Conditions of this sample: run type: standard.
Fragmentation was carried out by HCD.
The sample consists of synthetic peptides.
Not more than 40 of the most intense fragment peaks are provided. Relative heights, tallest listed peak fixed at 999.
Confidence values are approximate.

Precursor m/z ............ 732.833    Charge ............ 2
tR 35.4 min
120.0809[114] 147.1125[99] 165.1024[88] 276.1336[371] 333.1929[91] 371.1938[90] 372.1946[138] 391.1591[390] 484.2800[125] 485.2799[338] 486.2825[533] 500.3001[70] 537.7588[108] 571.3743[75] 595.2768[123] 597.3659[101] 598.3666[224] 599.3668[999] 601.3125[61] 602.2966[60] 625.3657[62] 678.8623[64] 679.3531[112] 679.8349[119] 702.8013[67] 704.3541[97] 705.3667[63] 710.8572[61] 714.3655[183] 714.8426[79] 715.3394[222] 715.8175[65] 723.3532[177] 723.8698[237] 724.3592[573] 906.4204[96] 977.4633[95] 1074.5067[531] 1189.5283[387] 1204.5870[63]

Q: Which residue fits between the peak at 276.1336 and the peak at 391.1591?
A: Here the gap is 115.0255, a match for aspartate (D) with its residue mass of 115.0269.

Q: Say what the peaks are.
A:
- 147.11: y(1)
- 333.19: y(2)
- 906.42: y(7)
- 977.46: y(8)
- 1074.51: y(9)
- 537.76: y(9)++
- 1189.53: y(10)
- 595.28: y(10)++
- 276.13: b(2)
- 391.16: b(3)
- 120.08: imm(F)

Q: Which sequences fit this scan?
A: FQDPAGC[Carbamidomethyl]QDIWK
Confidence in the match: 99%

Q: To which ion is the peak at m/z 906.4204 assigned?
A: m/z 906.4204 is assigned as y(7), that is, the last 7 residues (GCQDIWK), charge 1+.

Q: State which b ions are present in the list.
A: b2 and b3.